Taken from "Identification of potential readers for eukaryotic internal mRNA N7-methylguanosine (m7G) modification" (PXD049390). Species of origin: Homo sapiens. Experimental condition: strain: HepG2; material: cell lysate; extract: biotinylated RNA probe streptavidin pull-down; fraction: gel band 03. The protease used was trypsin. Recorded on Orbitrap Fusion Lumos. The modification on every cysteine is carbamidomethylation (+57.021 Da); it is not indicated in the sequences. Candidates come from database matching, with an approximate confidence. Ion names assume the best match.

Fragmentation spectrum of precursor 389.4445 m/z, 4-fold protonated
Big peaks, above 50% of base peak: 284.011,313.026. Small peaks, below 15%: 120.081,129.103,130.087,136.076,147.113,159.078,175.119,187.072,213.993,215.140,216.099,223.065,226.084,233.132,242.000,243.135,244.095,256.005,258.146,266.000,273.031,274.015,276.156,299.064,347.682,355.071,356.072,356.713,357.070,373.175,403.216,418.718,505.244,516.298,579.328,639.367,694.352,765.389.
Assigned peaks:
* 175.119 = y1 +R
* 579.328 = y4 +EKF
* 694.352 = y5 +D
* 347.682 = y5^2
* 765.389 = y6 +A
* 418.718 = y7^2 +A
* 505.244 = b4
* 120.081 = imm F
Suggested sequence: NKFDVDAADEKFR
Est. probability: 90%
Other possibilities: none
Modifications: none
Elemental formula: C68H103N19O23
Precursor mass error: +0.9 ppm
Share of listed intensity explained: 5%
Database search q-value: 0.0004
Source protein: 5'-3' exoribonuclease 2 (XRN2, Q9H0D6)
Residues: 523-535
Neutral mass: 1553.749 Da